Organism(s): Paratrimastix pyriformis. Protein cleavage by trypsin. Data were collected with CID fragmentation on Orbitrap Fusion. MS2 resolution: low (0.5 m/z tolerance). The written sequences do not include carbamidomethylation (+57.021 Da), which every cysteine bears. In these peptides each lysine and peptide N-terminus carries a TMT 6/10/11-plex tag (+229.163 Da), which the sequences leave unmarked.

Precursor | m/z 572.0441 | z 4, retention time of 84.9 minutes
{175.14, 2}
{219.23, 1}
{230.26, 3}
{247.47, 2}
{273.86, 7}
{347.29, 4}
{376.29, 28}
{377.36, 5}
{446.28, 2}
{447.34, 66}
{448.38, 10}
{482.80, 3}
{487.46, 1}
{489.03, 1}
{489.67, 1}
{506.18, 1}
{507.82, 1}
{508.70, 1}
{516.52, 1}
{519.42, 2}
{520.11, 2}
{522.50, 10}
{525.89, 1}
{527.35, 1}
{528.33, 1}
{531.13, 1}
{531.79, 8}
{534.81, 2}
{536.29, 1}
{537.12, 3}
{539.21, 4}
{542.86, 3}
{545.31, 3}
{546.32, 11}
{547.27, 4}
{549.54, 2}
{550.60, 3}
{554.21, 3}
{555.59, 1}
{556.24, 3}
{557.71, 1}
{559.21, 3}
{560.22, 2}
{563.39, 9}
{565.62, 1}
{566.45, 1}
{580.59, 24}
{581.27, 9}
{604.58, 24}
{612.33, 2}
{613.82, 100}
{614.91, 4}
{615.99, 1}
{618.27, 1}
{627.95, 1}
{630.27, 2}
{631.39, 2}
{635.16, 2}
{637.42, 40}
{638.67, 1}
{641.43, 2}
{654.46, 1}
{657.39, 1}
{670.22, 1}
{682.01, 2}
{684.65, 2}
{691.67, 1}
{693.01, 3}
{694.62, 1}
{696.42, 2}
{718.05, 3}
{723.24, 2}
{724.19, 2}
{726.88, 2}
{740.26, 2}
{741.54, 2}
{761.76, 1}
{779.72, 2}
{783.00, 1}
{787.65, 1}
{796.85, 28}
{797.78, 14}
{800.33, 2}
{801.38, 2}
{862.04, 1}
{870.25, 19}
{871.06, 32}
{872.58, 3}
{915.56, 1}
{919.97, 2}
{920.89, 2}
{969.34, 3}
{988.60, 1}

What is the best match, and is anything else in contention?
FYPHTHNM(ox)DGFFVAK
Estimated confidence: 0.99

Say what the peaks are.
b13³⁺ = 613.82 | y2 = 447.34 | b11²⁺ = 796.85 | y1 = 376.29 | y8²⁺ = 580.59 | b12²⁺ = 870.25 | y3 = 546.32 | y2 13C = 448.38 | b2-H2O = 522.50 | b11³⁺ = 531.79 | y3²⁺ = 273.86 | y4²⁺ = 347.29 | y3 13C = 547.27 | b13²⁺ = 919.97